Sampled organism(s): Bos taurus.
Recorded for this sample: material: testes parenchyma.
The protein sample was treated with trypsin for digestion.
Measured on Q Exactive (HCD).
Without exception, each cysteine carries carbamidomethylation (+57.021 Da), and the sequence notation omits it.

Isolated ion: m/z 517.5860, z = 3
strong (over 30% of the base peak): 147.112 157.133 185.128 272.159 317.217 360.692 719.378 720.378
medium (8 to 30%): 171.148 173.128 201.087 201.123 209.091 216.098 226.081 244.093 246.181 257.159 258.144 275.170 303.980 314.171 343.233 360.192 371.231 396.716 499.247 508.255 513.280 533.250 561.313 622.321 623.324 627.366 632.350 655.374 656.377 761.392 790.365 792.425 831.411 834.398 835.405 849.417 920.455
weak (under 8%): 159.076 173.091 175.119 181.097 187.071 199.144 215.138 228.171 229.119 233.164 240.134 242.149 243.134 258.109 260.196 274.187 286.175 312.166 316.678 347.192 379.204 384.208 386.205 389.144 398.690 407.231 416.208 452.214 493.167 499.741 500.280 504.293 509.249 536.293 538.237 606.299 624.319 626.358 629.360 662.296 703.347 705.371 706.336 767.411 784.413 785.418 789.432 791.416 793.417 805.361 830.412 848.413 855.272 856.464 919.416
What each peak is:
m/z 147.112: y1
m/z 561.313: b6
m/z 632.350: b7
m/z 761.392: b8
m/z 258.144: y2-H2O
m/z 533.250: y5
m/z 662.296: y6
m/z 347.192: y3
m/z 504.293: b5
m/z 316.678: b7²⁺
Interpretation: HVGPLGAEAGEGEAEK
P(correct): 99%
Next best: none
Elemental formula: C65H103N19O25
Mass error: -0.7 ppm
Bond coverage: 8 of 15
From protein: Protein phosphatase 1 regulatory subunit 18 (PPP1R18, A0AAF6DLE0)
Position in protein: 360-375
Observed mass: 1549.736 Da
Order not shown by the fragments: H1-L5, A9-G10, G12-E13, A14-E15
Looks chimeric with: LAEPSQM[+15.9949]LK/2 at m/z 516.77, with b2 185.128, y2 260.196, b3 314.171, y3 407.231, y5 622.321, y6 719.378, y7 848.413